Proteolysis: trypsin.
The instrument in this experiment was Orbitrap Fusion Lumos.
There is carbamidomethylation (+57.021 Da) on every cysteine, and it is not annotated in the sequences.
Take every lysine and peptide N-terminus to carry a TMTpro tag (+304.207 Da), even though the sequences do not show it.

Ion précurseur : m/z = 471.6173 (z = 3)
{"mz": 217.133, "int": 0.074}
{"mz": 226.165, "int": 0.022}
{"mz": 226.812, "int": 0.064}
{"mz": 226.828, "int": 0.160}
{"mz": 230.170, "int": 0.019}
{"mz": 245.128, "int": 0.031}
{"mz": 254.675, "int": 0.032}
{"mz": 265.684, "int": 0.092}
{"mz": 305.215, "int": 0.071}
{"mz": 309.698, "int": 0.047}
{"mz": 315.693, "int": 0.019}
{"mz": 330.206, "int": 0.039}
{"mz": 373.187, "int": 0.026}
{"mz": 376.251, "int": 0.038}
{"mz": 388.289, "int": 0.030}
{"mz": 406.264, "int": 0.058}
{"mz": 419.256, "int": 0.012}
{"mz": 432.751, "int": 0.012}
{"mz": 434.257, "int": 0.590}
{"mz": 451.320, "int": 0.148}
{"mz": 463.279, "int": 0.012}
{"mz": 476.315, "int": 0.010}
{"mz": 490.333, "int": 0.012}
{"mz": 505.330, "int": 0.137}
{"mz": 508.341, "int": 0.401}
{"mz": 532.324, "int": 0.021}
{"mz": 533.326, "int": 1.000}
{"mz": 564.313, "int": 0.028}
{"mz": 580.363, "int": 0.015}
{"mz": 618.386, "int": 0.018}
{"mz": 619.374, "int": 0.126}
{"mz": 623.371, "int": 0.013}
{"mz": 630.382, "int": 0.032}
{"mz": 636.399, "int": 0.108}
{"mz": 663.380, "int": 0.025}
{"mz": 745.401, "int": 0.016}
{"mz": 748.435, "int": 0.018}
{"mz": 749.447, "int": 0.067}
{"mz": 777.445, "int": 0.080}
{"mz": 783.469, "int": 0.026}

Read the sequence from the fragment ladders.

The precursor ion at m/z 471.6173 carries charge 3+, so its neutral mass is 1411.830 Da.

For the y series, read from the C-terminus and start from water plus a proton (19.018):
y1 451.320: +432.302 = K(+304.21)
y2 508.341: +57.021 = G
y3 636.399: +128.058 = Q
y4 783.469: +147.070 = F
Remainder from the last y ion to MH+: 629.37 = a gap, left open

b ions, from the N-terminus, starting at a proton (1.007):
b1 434.257: +433.250 = E with the terminal +304.21
b2 533.326: +99.069 = V
b3 630.382: +97.056 = P
b4 777.445: +147.063 = F
Last b -> MH+ - H2O (whole peptide): 617.38 = a gap, left open

The assignment is EVPFQGK, and calculation gives its mass as 1411.832 Da.

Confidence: 0.99
Peak identities: 533.326 b2, 434.257 b1, 508.341 y2, 451.320 y1, 505.330 a2, 619.374 y3-NH3, 636.399 y3, 777.445 b4, 217.133 internal PF-CO, 305.215 cleaved tag, 749.447 a4, 406.264 a1, 630.382 b3, 254.675 y2++, 245.128 internal PF, 783.469 y4, 373.187 internal PFQ, 226.165 y1++, 618.386 y3-H2O, 490.333 y2-H2O